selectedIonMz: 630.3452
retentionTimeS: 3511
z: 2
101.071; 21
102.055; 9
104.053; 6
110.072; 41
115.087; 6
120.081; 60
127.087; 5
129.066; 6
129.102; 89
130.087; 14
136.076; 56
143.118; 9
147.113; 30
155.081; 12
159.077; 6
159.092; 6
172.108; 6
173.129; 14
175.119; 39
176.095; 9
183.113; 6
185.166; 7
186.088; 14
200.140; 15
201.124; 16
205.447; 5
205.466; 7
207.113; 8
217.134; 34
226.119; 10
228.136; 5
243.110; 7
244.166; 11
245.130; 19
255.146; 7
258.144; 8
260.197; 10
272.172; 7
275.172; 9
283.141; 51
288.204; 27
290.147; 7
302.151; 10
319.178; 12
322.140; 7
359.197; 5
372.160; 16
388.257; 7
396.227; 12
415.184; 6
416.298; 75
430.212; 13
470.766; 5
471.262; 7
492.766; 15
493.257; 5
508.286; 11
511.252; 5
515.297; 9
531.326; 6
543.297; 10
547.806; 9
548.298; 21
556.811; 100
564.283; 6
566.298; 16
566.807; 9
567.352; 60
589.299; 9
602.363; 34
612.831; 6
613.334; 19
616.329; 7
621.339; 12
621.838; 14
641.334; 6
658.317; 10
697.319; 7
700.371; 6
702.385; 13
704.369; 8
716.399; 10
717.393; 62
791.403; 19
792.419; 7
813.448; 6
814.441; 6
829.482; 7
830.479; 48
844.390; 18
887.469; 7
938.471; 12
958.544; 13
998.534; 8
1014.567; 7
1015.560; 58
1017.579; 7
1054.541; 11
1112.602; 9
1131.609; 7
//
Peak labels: 147.11 = y1 +K | 416.30 = y3 +LR | 531.33 = y4 +D | 602.36 = y5 +A | 717.39 = y6 +N[Deamidated] | 359.20 = y6++ | 830.48 = y7 +L | 958.54 = y8 +Q | 1015.56 = y9 +G | 508.29 = y9++ | 1112.60 = y10 +P | 556.81 = y10++ | 245.13 = b2 +FP | 302.15 = b3 +G | 430.21 = b4 +Q | 543.30 = b5 +L | 658.32 = b6 +N[Deamidated] | 844.39 = b8 +AD | 129.10 = y1-H2O | 130.09 = y1-NH3 | 700.37 = y6-NH3 | 813.45 = y7-NH3 | 470.77 = y8-H2O++ | 471.26 = y8-NH3++ | 998.53 = y9-NH3 | 547.81 = y10-H2O++ | 548.30 = y10-NH3++ | 217.13 = a2 | 515.30 = a5 | 621.34 = prec-H2O++ | 621.84 = prec-NH3++ | 127.09 = PG-CO internal | 155.08 = PG internal | 186.09 = GQ internal | 283.14 = PGQ internal | 396.23 = PGQL internal | 415.18 = LN[Deamidated]AD internal | 511.25 = PGQLN[Deamidated] internal | 101.07 = imm. Q | 120.08 = imm. F
Best match: FPGQLN[Deamidated]ADLRK (0.99)
PTMs: deamidation on N6
Chemical formula: C56H90N16O17
Theoretical neutral mass: 1258.6670 Da
Backbone bonds with an ion: 9 of 10
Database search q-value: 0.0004
Observed mass: 1258.676 Da
Order not fixed by the main ion series: L9-R10

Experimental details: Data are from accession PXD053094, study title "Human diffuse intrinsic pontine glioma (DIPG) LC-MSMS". Source species: Homo sapiens. The sample: material: anti-Flag immunoprecipitate from whole-cell lysate; extract: Flag affinity pull-down, SDS-PAGE gel bands. Cleaved with trypsin. MS/MS on Q Exactive HF, fragmentation by HCD.